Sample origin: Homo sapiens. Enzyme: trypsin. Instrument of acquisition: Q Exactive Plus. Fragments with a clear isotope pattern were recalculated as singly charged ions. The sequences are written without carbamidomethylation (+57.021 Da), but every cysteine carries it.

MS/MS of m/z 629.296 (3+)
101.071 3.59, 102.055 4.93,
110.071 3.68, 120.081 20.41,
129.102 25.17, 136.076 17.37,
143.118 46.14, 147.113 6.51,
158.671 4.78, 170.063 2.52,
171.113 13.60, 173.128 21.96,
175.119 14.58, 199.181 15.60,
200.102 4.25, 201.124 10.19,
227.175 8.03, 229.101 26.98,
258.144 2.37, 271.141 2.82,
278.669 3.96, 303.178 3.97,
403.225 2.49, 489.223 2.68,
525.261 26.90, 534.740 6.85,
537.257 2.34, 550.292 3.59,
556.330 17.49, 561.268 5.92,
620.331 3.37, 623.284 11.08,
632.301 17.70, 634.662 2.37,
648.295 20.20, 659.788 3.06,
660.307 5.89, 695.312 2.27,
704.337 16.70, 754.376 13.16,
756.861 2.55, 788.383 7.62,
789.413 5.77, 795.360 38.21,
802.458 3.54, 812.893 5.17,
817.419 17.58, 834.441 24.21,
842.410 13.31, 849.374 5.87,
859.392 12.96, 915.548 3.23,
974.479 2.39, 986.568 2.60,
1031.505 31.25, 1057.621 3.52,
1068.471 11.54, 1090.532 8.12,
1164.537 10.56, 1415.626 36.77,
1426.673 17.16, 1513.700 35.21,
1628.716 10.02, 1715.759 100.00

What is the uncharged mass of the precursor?
1884.866 Da, calculated as (m/z − 1.00728) × 3.

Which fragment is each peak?
- immonium Q, 101.071
- immonium F, 120.081
- immonium Y, 136.076
- a2, 143.118
- b2, 171.113
- int(IS-CO), 173.128
- y1, 175.119
- int(IS), 201.124
- b3, 258.144
- y4(2+), 278.669
- y9(2+), 525.261
- y4, 556.330
- p-H2O(3+), 623.284
- y11(2+), 632.301
- y15-H2O(2+), 849.374
- y8-H2O, 974.479
- y9-H2O, 1031.505
- y10, 1164.537
- y12, 1426.673
- y13, 1513.700
- y14, 1628.716
- y15, 1715.759

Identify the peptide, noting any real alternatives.
GISDSYVDGSSFDPQRR [0.99]

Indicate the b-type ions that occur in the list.
b2 and b3.

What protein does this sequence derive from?
Serine/arginine repetitive matrix protein 2 (SRRM2, Q9UQ35), residues 140 to 156.

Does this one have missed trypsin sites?
1, namely after R16.

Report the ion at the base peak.
That's y15 at m/z 1715.759, in other words the last 15 residues (SDSYVDGSSFDPQRR), charge 1+.